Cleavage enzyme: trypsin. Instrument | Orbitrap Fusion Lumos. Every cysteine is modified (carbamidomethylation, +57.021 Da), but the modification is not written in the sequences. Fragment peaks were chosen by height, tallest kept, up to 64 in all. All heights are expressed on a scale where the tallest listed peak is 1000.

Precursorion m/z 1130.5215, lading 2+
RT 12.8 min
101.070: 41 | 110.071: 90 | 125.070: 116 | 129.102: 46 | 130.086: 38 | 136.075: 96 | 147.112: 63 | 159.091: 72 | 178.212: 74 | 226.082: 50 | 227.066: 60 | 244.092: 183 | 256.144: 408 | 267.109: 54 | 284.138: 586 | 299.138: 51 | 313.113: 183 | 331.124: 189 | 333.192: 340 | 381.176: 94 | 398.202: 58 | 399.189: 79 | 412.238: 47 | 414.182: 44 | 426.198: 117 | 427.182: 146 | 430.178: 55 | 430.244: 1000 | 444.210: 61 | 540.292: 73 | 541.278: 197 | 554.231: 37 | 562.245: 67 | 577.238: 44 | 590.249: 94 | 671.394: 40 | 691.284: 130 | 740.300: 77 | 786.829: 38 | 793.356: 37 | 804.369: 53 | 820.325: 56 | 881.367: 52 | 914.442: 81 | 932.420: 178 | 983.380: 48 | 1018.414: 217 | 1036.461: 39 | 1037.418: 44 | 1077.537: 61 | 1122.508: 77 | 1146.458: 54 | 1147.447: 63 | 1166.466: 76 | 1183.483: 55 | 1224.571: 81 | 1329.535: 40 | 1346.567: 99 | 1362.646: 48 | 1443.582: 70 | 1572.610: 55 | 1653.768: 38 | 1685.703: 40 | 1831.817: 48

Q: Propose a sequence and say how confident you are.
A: QDSIYYEHFYNELQPWK
Posterior probability: 99%
Next best: nothing close

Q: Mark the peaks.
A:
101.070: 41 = a1 | 110.071: 90 = immonium H | 125.070: 116 = n/a | 129.102: 46 = y1-18 | 130.086: 38 = y1-17 | 136.075: 96 = immonium Y | 147.112: 63 = y1 | 159.091: 72 = immonium W | 178.212: 74 = n/a | 226.082: 50 = b2-18 | 227.066: 60 = b2-17 | 244.092: 183 = b2 | 256.144: 408 = int PW-28 | 267.109: 54 = int EH | 284.138: 586 = int PW | 299.138: 51 = n/a | 313.113: 183 = b3-18 | 331.124: 189 = b3 | 333.192: 340 = y2 | 381.176: 94 = n/a | 398.202: 58 = n/a | 399.189: 79 = n/a | 412.238: 47 = n/a | 414.182: 44 = n/a | 426.198: 117 = b4-18 | 427.182: 146 = b4-17 | 430.178: 55 = n/a | 430.244: 1000 = y3 | 444.210: 61 = b4 | 540.292: 73 = y4-18 | 541.278: 197 = y4-17 | 554.231: 37 = n/a | 562.245: 67 = n/a | 577.238: 44 = int YEHF | 590.249: 94 = b5-17 | 671.394: 40 = n/a | 691.284: 130 = n/a | 740.300: 77 = n/a | 786.829: 38 = n/a | 793.356: 37 = n/a | 804.369: 53 = n/a | 820.325: 56 = n/a | 881.367: 52 = b7-18 | 914.442: 81 = n/a | 932.420: 178 = n/a | 983.380: 48 = n/a | 1018.414: 217 = n/a | 1036.461: 39 = n/a | 1037.418: 44 = n/a | 1077.537: 61 = y8 | 1122.508: 77 = n/a | 1146.458: 54 = n/a | 1147.447: 63 = n/a | 1166.466: 76 = n/a | 1183.483: 55 = n/a | 1224.571: 81 = n/a | 1329.535: 40 = b10-17 | 1346.567: 99 = b10 | 1362.646: 48 = n/a | 1443.582: 70 = b11-17 | 1572.610: 55 = n/a | 1653.768: 38 = y12 | 1685.703: 40 = b13-17 | 1831.817: 48 = n/a

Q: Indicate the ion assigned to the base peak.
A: The signal at m/z 430.244 is annotated y3: the last 3 residues (PWK), charge 1+.

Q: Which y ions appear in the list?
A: y1, y2, y3, y8 and y12.

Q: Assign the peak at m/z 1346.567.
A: The ion b10 gives the peak at m/z 1346.567; it corresponds to the first 10 residues (QDSIYYEHFY), charge 1+.

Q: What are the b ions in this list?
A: b2, b3, b4 and b10.